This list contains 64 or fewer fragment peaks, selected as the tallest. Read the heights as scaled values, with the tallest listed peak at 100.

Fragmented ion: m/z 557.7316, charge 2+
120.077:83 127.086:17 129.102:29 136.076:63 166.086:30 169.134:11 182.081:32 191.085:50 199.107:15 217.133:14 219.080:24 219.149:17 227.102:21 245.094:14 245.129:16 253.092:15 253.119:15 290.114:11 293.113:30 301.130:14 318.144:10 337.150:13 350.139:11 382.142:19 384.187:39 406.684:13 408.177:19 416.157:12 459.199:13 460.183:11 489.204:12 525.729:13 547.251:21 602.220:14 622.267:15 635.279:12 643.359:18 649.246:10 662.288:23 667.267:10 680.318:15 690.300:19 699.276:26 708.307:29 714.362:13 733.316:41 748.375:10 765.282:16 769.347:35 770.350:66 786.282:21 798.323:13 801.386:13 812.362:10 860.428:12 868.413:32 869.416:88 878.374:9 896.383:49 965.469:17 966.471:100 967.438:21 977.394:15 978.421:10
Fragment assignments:
y3 +HDL	384.187
y4 +Y	547.251
y6 +AD	733.316
y7 +Y	896.383
b2 +M[+15.9949]A	219.080
b3 +Y	382.142
y7-H2O	878.374
b3-CH4SO	318.144
a2	191.085
prec-CH4SO(2+)	525.729
DYH internal	416.157
imm. Y	136.076
Ranked matches:
* M[+15.9949]AYADYHDL (confident, 99%)
Modifications: oxidation on M1; Calculated monoisotopic mass: 1113.4437 Da; Bond coverage: 4 of 8; Protein: Lysine--tRNA ligase (KARS1, Q15046); Organism: Homo sapiens; Precursor neutral mass: 1113.449 Da

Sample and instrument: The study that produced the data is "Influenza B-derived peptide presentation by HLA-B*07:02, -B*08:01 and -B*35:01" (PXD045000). Organism: Homo sapiens. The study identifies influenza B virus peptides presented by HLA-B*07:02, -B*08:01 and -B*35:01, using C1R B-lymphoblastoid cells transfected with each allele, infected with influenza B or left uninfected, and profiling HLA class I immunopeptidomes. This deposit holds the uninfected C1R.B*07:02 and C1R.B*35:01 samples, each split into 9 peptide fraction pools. Sample conditions: strain: C1R.B*35:01; material: B-lymphoblastoid cells; genotype: transfected with HLA-B*35:01; treatment: uninfected; extract: HLA class I peptides immunopurified with W6/32 antibody; fraction: pool 7. Peptides analyzed as is, no protease digest. The instrument in this experiment was Q Exactive.